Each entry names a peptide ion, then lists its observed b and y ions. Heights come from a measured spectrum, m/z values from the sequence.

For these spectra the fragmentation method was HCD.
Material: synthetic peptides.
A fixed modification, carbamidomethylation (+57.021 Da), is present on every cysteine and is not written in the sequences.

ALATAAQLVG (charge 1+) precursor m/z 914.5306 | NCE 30
175.108; 11% (y2)
185.128; 24% (b2)
256.166; 31% (b3)
288.192; 6% (y3)
357.213; 54% (b4)
416.250; 16% (y4)
428.250; 89% (b5)
499.287; 79% (b6)
627.346; 100% (b7)
740.430; 99% (b8)
839.499; 12% (b9)

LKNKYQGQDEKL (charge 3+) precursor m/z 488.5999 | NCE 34
132.102; 65% (y1)
242.186; 52% (b2)
260.197; 100% (y2)
324.197; 9% (b5^2)
356.229; 21% (b3)
389.239; 61% (y3)
416.737; 7% (b7^2)
480.767; 8% (b8^2)
484.324; 11% (b4)
490.738; 3% (y8^2)
504.266; 28% (y4)
538.280; 37% (b9^2)
554.785; 19% (y9^2)
602.801; 15% (b10^2)
611.807; 71% (y10^2)
632.325; 5% (y5)
647.388; 8% (b5)
666.849; 13% (b11^2)
675.854; 75% (y11^2)
689.346; 56% (y6)
775.446; 7% (b6)
817.405; 19% (y7)
960.526; 3% (b8)
980.468; 47% (y8)
1108.563; 8% (y9)
1204.596; 5% (b10)
1222.606; 7% (y10)

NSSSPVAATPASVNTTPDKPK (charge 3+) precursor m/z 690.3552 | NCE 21
202.082; 27% (b2)
289.114; 4% (b3)
376.146; 10% (b4)
584.340; 2% (y5)
627.838; 3% (y12^2)
678.362; 24% (y13^2)
713.880; 8% (y14^2)
749.399; 11% (y15^2)
798.933; 5% (y16^2)
847.460; 100% (y17^2)
890.976; 34% (y18^2)
900.479; 1% (y8)
934.492; 40% (y19^2)
978.008; 2% (y20^2)
983.479; 4% (b11)
1254.669; 3% (y12)

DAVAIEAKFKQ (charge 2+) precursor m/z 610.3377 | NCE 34
147.076; 22% (y1)
187.071; 79% (b2)
275.171; 17% (y2)
286.140; 100% (b3)
357.177; 61% (b4)
375.711; 3% (y6^2)
422.240; 16% (y3)
432.253; 11% (y7^2)
467.771; 15% (y8^2)
470.261; 7% (b5)
517.306; 9% (y9^2)
550.335; 15% (y4)
552.824; 1% (y10^2)
599.304; 4% (b6)
621.372; 28% (y5)
670.341; 2% (b7)
750.414; 43% (y6)
863.499; 35% (y7)
934.536; 46% (y8)
945.504; 5% (b9)
1033.604; 4% (y9)
1073.599; 1% (b10)

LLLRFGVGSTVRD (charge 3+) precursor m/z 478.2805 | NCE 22
227.175; 13% (b2)
245.635; 1% (y4^2)
289.151; 2% (y5^2)
317.661; 2% (y6^2)
350.729; 2% (b6^2)
389.214; 3% (y3)
400.263; 3% (b7^2)
428.774; 2% (b8^2)
490.262; 5% (y4)
547.291; 5% (y10^2)
577.294; 5% (y5)
603.833; 100% (y11^2)
634.315; 15% (y6)
660.375; 23% (y12^2)
700.450; 5% (b6)
799.519; 5% (b7)
856.540; 1% (b8)

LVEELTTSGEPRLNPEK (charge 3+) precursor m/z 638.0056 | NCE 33
147.113; 22% (y1)
213.160; 81% (b2)
276.155; 5% (y2)
342.202; 18% (b3)
373.208; 54% (y3)
427.248; 17% (y7^2)
471.245; 14% (b4)
487.251; 5% (y4)
491.769; 2% (y8^2)
520.280; 8% (y9^2)
563.796; 31% (y10^2)
600.335; 6% (y5)
614.320; 61% (y11^2)
664.844; 100% (y12^2)
721.386; 66% (y13^2)
785.907; 36% (y14^2)
850.429; 89% (y15^2)
853.489; 71% (y7)
899.963; 17% (y16^2)
982.532; 7% (y8)
1039.553; 42% (y9)
1126.585; 61% (y10)
1227.633; 44% (y11)
1328.680; 40% (y12)
1441.765; 4% (y13)